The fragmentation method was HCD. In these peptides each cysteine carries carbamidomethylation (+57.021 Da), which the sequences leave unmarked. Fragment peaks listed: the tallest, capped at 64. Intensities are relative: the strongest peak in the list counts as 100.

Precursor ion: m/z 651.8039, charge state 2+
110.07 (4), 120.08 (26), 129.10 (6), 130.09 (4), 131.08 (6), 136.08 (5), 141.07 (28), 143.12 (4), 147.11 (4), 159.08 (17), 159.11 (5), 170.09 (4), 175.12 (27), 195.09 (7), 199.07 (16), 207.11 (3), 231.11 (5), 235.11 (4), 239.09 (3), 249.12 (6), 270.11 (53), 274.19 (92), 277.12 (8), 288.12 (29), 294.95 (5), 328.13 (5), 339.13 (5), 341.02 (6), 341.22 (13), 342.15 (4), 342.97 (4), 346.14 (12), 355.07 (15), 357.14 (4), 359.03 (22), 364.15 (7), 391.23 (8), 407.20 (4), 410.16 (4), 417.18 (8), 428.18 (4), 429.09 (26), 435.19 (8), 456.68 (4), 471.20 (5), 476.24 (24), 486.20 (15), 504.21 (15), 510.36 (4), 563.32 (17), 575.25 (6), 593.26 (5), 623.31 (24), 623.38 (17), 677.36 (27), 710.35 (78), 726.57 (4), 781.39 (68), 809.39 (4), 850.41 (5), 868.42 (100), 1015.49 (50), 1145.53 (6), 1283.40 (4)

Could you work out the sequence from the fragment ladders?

Taking the precursor at m/z 651.8039 with its charge of 2+, we get a neutral mass of 1301.593 Da.

y series, read from the C-terminus, starting from water plus a proton (19.018):
y1 175.12: +156.10 = R
y2 274.19: +99.07 = V
y4 476.24: +202.05 = possibly D + S
y5 623.31: +147.07 = F
y6 710.35: +87.04 = S
y7 781.39: +71.04 = A
y8 868.42: +87.03 = S
y9 1015.49: +147.07 = F
From the last y ion up to MH+: 287.11 = possibly T + W

From the N-terminus, the b series, with one proton (1.007) as its origin:
b2 159.08: +158.07 = possibly A + S, or G + T
b3 288.12: +129.04 = E
b4 435.19: +147.07 = F
b6 593.26: +158.07 = possibly A + S, or G + T

Partial sequence: <158.07>EFSASF<202.05>VR.

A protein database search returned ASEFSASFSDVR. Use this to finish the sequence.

AS accounts for the 158.07 gap (calc. 158.069).
SD accounts for the 202.05 gap (calc. 202.059).
Whole peptide: calculated 1301.589 Da, measured 1301.593.

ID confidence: confident
Peak assignments: 868.42 y8, 274.19 y2, 710.35 y6, 781.39 y7, 270.11 b3-H2O, 1015.49 y9, 288.12 b3, 141.07 b2-H2O, 175.12 y1, 120.08 imm(F), 476.24 y4, 623.31 y5, 159.08 b2, 504.21 b5-H2O, 346.14 internal-SEF-H2O, 435.19 b4, 277.12 internal-EF, 417.18 b4-H2O, 364.15 internal-SEF, 575.25 b6-H2O, 131.08 a2, 249.12 internal-EF-CO, 593.26 b6, 850.41 y8-H2O, 235.11 internal-FS, 407.20 a4, 207.11 internal-FS-CO